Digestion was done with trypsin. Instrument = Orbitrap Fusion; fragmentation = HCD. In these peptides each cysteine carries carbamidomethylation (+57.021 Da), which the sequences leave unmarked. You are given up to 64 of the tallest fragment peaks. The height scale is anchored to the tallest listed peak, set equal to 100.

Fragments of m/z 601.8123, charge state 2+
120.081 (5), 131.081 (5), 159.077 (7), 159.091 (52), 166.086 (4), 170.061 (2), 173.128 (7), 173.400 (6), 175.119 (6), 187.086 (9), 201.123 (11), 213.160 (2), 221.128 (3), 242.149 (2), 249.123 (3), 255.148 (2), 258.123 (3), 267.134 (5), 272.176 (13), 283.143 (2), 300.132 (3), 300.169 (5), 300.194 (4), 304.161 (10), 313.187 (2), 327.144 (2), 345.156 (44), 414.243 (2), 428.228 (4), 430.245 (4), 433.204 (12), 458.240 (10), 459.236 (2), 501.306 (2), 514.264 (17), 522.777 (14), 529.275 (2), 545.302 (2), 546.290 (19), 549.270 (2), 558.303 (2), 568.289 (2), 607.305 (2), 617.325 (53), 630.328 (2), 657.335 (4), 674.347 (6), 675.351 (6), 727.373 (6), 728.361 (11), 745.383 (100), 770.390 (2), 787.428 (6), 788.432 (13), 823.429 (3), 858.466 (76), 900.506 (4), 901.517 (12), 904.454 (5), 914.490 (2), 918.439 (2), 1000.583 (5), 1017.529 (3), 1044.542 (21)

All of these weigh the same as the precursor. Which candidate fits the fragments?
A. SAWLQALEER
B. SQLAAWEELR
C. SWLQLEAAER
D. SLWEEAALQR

A
b and y ions that find a matching peak: 13 for A, 4 for B, 3 for C and 3 for D.

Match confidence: almost certain
Fragment matches: a2 = 131.081 | b2 = 159.077 | W immonium = 159.091 | y1 = 175.119 | int(LQ) = 242.149 | int(AW) = 258.123 | int(WL-CO) = 272.176 | int(WL) = 300.169 | y2 = 304.161 | int(LQA) = 313.187 | b3-H2O = 327.144 | b3 = 345.156 | int(WLQ) = 428.228 | a4 = 430.245 | y3 = 433.204 | b4 = 458.240 | y8-NH3^2 = 514.264 | y8^2 = 522.777 | y4 = 546.290 | b5-H2O = 568.289 | y5 = 617.325 | b6 = 657.335 | y6-H2O = 727.373 | y6-NH3 = 728.361 | y6 = 745.383 | y7 = 858.466 | y8 = 1044.542
Probably co-isolated: NALDFLDAPAR (2+, m/z 601.81): y4 = 414.243 | y5 = 529.275 | b6 = 674.347 | y8 = 904.454 | y9 = 1017.529